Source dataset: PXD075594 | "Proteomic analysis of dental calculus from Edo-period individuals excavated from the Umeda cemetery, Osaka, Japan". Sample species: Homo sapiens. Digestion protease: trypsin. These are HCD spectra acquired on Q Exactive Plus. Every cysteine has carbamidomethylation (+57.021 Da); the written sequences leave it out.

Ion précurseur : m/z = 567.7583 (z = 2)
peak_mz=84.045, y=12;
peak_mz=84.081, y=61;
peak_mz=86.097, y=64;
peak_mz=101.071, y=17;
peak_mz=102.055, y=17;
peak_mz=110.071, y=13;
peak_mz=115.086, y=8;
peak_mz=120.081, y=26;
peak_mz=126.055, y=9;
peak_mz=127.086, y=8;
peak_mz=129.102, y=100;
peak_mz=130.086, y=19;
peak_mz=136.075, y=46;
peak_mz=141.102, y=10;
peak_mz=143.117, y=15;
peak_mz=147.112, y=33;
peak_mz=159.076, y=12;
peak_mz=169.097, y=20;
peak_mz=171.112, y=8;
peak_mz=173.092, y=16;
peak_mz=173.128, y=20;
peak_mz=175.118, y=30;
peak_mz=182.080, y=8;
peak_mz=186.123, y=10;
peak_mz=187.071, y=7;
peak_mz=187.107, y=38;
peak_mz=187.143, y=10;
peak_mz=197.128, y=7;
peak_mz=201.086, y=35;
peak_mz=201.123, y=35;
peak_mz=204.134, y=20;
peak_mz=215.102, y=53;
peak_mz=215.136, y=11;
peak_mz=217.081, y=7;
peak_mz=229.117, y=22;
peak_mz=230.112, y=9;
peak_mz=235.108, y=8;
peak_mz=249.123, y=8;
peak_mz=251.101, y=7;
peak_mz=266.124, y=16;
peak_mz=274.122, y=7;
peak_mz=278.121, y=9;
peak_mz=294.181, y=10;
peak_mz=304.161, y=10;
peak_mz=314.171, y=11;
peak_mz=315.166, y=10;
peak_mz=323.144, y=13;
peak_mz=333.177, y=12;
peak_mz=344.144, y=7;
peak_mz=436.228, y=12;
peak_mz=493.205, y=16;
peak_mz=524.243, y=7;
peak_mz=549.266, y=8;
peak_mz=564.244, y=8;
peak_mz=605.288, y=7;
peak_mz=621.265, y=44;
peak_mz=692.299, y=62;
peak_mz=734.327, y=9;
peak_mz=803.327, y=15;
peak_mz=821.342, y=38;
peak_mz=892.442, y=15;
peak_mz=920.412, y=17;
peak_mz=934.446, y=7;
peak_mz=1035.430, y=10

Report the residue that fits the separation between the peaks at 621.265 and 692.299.
The residue matching the gap of 71.034 is alanine (A), residue mass 71.037.

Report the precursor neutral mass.
With 1.00728 as the proton mass, (m/z − 1.00728) × 2 = 1133.502 Da.

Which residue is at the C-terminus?
That is lysine (K).

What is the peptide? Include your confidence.
  VDVQ[Deamidated]AGACEGK, 99%

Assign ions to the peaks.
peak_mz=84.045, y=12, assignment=Imm-E-H2O;
peak_mz=84.081, y=61, assignment=Imm-K-NH3;
peak_mz=86.097, y=64, assignment=?;
peak_mz=101.071, y=17, assignment=?;
peak_mz=102.055, y=17, assignment=Imm-E;
peak_mz=110.071, y=13, assignment=?;
peak_mz=115.086, y=8, assignment=?;
peak_mz=120.081, y=26, assignment=?;
peak_mz=126.055, y=9, assignment=?;
peak_mz=127.086, y=8, assignment=?;
peak_mz=129.102, y=100, assignment=y1-H2O;
peak_mz=130.086, y=19, assignment=y1-NH3;
peak_mz=136.075, y=46, assignment=?;
peak_mz=141.102, y=10, assignment=?;
peak_mz=143.117, y=15, assignment=?;
peak_mz=147.112, y=33, assignment=y1;
peak_mz=159.076, y=12, assignment=?;
peak_mz=169.097, y=20, assignment=?;
peak_mz=171.112, y=8, assignment=?;
peak_mz=173.092, y=16, assignment=?;
peak_mz=173.128, y=20, assignment=?;
peak_mz=175.118, y=30, assignment=?;
peak_mz=182.080, y=8, assignment=?;
peak_mz=186.123, y=10, assignment=y2-H2O;
peak_mz=187.071, y=7, assignment=?;
peak_mz=187.107, y=38, assignment=a2;
peak_mz=187.143, y=10, assignment=?;
peak_mz=197.128, y=7, assignment=?;
peak_mz=201.086, y=35, assignment=?;
peak_mz=201.123, y=35, assignment=?;
peak_mz=204.134, y=20, assignment=y2;
peak_mz=215.102, y=53, assignment=b2;
peak_mz=215.136, y=11, assignment=?;
peak_mz=217.081, y=7, assignment=?;
peak_mz=229.117, y=22, assignment=?;
peak_mz=230.112, y=9, assignment=?;
peak_mz=235.108, y=8, assignment=?;
peak_mz=249.123, y=8, assignment=?;
peak_mz=251.101, y=7, assignment=?;
peak_mz=266.124, y=16, assignment=?;
peak_mz=274.122, y=7, assignment=?;
peak_mz=278.121, y=9, assignment=?;
peak_mz=294.181, y=10, assignment=?;
peak_mz=304.161, y=10, assignment=?;
peak_mz=314.171, y=11, assignment=b3;
peak_mz=315.166, y=10, assignment=y3-H2O;
peak_mz=323.144, y=13, assignment=?;
peak_mz=333.177, y=12, assignment=y3;
peak_mz=344.144, y=7, assignment=DVQ[Deamidated] internal;
peak_mz=436.228, y=12, assignment=?;
peak_mz=493.205, y=16, assignment=y4;
peak_mz=524.243, y=7, assignment=?;
peak_mz=549.266, y=8, assignment=?;
peak_mz=564.244, y=8, assignment=y5;
peak_mz=605.288, y=7, assignment=?;
peak_mz=621.265, y=44, assignment=y6;
peak_mz=692.299, y=62, assignment=y7;
peak_mz=734.327, y=9, assignment=?;
peak_mz=803.327, y=15, assignment=y8-H2O;
peak_mz=821.342, y=38, assignment=y8;
peak_mz=892.442, y=15, assignment=?;
peak_mz=920.412, y=17, assignment=y9;
peak_mz=934.446, y=7, assignment=?;
peak_mz=1035.430, y=10, assignment=y10

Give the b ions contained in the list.
b2 and b3.

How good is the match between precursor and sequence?
-0.2 ppm, based on a calculated m/z of 567.7584.

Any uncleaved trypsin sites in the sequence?
None were missed.

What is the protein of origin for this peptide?
Complement C4-A (C4A, P0C0L4), residues 560 to 570 (other genes whose proteins hold it: 1).